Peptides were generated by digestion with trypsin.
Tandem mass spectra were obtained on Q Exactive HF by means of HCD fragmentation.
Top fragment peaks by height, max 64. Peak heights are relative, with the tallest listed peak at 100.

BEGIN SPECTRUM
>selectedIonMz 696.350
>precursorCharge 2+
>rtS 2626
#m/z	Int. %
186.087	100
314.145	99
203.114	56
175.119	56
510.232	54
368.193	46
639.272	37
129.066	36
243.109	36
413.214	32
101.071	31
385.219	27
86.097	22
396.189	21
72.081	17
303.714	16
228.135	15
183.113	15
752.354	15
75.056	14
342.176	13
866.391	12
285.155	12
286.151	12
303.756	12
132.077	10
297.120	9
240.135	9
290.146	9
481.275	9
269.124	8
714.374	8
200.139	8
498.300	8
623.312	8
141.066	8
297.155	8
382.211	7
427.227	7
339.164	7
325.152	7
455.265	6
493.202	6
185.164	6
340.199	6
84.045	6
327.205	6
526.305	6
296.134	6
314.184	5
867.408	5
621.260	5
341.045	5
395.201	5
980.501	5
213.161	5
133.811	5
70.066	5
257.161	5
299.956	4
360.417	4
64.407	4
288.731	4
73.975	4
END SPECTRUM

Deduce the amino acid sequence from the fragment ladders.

The precursor at m/z 696.350, charge 2+, has a neutral mass of 1390.685 Da.

y series read C-terminus first; origin at water plus a proton (19.018):
y1 175.119: +156.101 = R
y2 290.146: +115.027 = D
y4 510.232: +220.086 = tentatively G + Y, order unknown
y5 639.272: +129.040 = E
y6 752.354: +113.082 = L/I
y7 866.391: +114.037 = N
The whole peptide (MH+) lies 525.30 above the last y ion, matching a stretch of undetermined residues

The b ions, taken from the N-terminus, build up from a proton (1.007):
b 129.066: +128.059 = tentatively Q, or A + G, order unknown
b 186.087: +57.021 = G
b 314.145: +128.058 = Q
b 413.214: +99.069 = V

Across the two ladders, b 413.214 to the complement of y 866.391: 113.10 = L/I

These steps get as far as {128.059}GQVLNLE{220.086}DR, leaving the gaps open. Read L as L or I.

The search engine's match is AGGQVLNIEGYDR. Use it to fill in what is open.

- AG: calculated 128.059, observed 128.059
- GY: calculated 220.085, observed 220.086
The whole peptide comes to 1390.684 Da, against 1390.685 measured.

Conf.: 99%
Fragment matches:
b3	186.087
b4	314.145
y1	175.119
y4	510.232
y5	639.272
b2	129.066
int. GGQ	243.109
b5	413.214
a2	101.071
a5	385.219
immonium L/I	86.097
b5-NH3	396.189
immonium V	72.081
int. QV	228.135
y6	752.354
int. GGQV	342.176
y7	866.391
int. GQV	285.155
a4	286.151
b4-NH3	297.120
y2	290.146
int. QV-CO	200.139
b7-NH3	623.312
y4-NH3	493.202
int. VL-CO	185.164
immonium E-H2O	84.045
int. VLN	327.205
b4-H2O	296.134
y5-H2O	621.260
b5-H2O	395.201
int. VL	213.161